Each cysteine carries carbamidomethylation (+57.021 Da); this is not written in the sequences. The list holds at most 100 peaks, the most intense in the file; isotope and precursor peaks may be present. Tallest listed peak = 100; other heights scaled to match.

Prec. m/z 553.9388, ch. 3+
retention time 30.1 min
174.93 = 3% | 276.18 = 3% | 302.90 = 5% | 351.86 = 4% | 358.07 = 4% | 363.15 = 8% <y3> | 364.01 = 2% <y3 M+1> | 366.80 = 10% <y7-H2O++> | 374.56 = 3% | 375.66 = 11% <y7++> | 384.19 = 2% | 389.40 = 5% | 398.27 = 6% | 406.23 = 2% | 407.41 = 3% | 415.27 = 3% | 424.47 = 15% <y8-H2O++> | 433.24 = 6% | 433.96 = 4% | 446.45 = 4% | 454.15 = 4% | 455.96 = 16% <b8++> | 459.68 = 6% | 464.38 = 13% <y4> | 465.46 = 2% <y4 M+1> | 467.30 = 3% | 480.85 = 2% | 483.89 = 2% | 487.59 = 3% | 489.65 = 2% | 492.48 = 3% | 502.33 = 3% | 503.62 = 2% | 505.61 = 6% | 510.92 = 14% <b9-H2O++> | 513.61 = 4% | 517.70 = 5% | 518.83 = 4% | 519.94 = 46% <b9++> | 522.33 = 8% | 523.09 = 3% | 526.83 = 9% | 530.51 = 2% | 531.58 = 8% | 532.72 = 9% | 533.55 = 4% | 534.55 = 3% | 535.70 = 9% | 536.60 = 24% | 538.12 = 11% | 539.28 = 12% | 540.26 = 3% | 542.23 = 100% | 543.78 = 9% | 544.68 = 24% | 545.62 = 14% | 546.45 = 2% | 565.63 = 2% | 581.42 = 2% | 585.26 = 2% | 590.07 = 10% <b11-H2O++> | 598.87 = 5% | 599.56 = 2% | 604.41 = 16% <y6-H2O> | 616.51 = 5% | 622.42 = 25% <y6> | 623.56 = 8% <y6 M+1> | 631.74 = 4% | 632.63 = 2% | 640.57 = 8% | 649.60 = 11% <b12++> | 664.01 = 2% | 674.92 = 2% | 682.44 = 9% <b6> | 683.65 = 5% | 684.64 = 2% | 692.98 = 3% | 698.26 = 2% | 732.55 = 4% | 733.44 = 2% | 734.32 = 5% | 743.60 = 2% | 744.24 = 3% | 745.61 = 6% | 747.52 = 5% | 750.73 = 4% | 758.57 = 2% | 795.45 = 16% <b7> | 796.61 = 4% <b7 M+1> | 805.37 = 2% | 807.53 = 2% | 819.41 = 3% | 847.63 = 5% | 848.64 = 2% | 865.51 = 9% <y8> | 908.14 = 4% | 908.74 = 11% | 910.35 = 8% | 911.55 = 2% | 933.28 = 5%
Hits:
1. M[+15.9949]KYVGSIDQGTTSTR [0.99]
Formula: C68H114N20O26S
Cleavages seen: 6 of 14
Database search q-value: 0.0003

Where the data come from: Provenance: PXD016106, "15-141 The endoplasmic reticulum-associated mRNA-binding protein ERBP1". The sample analysed here came from Trypanosoma brucei. Protease: trypsin. MS2 spectra: CID, acquired on LTQ Orbitrap. Fragment masses are of low resolution, good to about 0.5 m/z.